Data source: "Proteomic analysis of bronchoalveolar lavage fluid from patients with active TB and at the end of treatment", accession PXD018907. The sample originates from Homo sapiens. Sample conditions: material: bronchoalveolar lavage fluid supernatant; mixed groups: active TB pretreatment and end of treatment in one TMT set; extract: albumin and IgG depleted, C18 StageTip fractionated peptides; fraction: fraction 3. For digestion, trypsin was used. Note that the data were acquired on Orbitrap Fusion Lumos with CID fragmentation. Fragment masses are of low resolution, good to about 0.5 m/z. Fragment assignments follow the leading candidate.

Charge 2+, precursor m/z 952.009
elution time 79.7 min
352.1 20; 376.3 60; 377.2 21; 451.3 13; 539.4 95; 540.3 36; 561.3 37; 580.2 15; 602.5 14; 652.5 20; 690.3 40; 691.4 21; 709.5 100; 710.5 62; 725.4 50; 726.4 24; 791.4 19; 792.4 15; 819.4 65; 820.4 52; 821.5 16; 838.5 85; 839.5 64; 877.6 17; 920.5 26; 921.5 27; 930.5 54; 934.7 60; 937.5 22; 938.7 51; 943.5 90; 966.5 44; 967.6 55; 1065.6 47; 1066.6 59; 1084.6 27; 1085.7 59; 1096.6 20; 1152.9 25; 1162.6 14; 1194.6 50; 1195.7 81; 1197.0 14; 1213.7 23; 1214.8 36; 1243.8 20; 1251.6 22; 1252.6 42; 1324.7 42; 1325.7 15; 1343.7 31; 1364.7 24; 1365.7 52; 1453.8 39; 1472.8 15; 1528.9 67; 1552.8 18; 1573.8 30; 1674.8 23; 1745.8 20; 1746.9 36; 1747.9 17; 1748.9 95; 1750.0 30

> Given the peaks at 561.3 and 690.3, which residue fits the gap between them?
Gap: 129.0 | Match: glutamate (E) | Residue mass: 129.0

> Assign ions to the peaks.
| m/z | ion |
|---|---|
| 376.3 | y1 +K(tmt) |
| 539.4 | y2 +Y |
| 652.5 | y3 +I |
| 709.5 | y4 +G |
| 838.5 | y5 +E |
| 937.5 | y6 +V |
| 1084.6 | y7 +F |
| 1213.7 | y8 +E |
| 561.3 | b3 +(tmt)-TTE |
| 690.3 | b4 +E |
| 819.4 | b5 +E |
| 966.5 | b6 +F |
| 1065.6 | b7 +V |
| 1194.6 | b8 +E |
| 1251.6 | b9 +G |
| 1364.7 | b10 +I |
| 920.5 | y6-17 |
| 791.4 | a5 |
| 377.2 | y1 M+1 |
| 540.3 | y2 M+1 |

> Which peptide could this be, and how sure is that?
{"(tmt)-TTEEEFVEGIYK(tmt)": "near certain"}

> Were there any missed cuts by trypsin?
Missed cleavages: none.

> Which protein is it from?
Transthyretin (TTR, P02766), residues 79 to 90.

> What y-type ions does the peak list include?
y1, y2, y3, y4, y5, y6, y7 and y8.

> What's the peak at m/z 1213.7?
At m/z 1213.7: y8, corresponding to the last 8 residues (EFVEGIYK), charge 1+.